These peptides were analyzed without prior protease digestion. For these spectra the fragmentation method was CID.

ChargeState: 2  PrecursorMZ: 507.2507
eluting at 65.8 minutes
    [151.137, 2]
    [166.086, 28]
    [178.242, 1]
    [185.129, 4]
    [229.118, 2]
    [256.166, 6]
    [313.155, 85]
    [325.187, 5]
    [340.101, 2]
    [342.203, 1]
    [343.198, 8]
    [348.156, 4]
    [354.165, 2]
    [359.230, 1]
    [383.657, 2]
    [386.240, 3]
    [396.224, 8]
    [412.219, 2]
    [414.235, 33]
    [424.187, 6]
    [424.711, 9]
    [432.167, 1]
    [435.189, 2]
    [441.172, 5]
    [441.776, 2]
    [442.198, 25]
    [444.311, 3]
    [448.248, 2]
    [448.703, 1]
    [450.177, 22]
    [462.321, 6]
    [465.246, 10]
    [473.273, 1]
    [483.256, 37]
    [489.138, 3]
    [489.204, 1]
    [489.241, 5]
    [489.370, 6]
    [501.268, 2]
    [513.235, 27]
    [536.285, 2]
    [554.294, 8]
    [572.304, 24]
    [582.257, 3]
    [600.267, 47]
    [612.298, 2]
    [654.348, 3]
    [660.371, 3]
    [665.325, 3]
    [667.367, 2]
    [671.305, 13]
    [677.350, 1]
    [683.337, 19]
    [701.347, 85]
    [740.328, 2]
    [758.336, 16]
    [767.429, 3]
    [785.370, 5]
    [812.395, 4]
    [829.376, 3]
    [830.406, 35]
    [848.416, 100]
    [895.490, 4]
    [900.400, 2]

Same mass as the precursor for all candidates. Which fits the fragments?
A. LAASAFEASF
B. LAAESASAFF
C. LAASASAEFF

Chosen: C (LAASASAEFF). Matched b and y ions: 11 for A, 9 for B and 16 for C.

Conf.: 0.99
Annotation: 166.086 (y_1), 185.129 (b_2), 256.166 (b_3), 313.155 (y_2), 325.187 (b_4-H2O), 343.198 (b_4), 348.156 (internal AEF), 386.240 (a_5), 396.224 (b_5-H2O), 414.235 (b_5), 424.187 (y_3-H2O), 435.189 (internal SAEF), 442.198 (y_3), 473.273 (a_6), 483.256 (b_6-H2O), 501.268 (b_6), 513.235 (y_4), 554.294 (b_7-H2O), 572.304 (b_7), 582.257 (y_5-H2O), 600.267 (y_5), 671.305 (y_6), 683.337 (b_8-H2O), 701.347 (b_8), 740.328 (y_7-H2O), 758.336 (y_7), 829.376 (y_8), 830.406 (b_9-H2O), 848.416 (b_9)